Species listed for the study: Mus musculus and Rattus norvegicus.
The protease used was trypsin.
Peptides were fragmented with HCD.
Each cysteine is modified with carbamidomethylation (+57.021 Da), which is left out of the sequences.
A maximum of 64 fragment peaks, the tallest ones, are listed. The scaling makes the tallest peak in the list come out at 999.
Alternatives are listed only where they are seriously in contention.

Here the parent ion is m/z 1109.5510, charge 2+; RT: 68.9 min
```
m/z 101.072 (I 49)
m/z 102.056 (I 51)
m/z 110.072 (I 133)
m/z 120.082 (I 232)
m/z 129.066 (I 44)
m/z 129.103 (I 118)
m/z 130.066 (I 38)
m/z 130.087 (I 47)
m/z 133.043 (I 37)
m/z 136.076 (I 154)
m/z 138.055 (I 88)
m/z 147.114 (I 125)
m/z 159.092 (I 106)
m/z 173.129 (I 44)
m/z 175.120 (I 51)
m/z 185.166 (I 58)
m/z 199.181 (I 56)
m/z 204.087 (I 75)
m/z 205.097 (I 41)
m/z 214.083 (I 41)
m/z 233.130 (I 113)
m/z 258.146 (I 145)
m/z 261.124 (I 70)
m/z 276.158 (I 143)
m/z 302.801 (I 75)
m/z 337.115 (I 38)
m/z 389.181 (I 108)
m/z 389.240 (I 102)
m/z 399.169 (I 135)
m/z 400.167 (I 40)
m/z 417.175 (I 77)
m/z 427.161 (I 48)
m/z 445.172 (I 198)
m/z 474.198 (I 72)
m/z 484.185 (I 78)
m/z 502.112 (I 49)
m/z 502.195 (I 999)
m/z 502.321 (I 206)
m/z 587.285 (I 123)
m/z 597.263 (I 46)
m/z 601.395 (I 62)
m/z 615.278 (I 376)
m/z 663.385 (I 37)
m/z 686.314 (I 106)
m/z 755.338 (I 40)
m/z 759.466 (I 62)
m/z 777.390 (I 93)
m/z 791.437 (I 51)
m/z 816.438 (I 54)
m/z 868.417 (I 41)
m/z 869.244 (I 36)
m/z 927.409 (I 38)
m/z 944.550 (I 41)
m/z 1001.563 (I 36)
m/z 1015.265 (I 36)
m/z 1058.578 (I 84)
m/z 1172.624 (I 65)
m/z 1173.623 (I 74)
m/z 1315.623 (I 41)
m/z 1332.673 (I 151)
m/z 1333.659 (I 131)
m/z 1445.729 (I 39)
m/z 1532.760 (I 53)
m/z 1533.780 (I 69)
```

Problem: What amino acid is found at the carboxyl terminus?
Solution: K, lysine.

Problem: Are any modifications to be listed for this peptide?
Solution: Yep: cyclisation to pyroglutamate on the N-terminus.

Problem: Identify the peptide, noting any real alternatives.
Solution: [-17.0265]-QGEFGLASICNGGGGASAVLIEK
Estimated confidence: secure, 99%

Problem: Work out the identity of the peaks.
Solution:
101.07: Q immonium
102.06: E immonium
120.08: F immonium
129.07: internal-GA
129.10: y1-18
130.09: y1-17
133.04: C(cam) immonium
147.11: y1
205.10: internal-FG
258.15: y2-18
276.16: y2
389.24: y3
417.18: a4
427.16: b4-18
445.17: b4
474.20: a5
484.19: b5-18
502.20: b5
502.32: y4
587.29: a6
597.26: b6-18
601.40: y5
615.28: b6
686.31: b7
755.34: b8-18
759.47: y7
868.42: b9-18
944.55: y10
1001.56: y11
1058.58: y12
1172.62: y13
1173.62: y13+i
1315.62: y14-17
1332.67: y14
1445.73: y15
1532.76: y16

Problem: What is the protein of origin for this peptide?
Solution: Acetyl-CoA acetyltransferase, mitochondrial (Acat1, P17764, Rattus norvegicus), residues 401 to 423.

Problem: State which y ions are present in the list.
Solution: y1, y2, y3, y4, y5, y7, y10, y11, y12, y13, y14, y15 and y16.

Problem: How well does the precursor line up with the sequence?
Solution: +6.2 ppm, based on a calculated m/z of 1109.5441.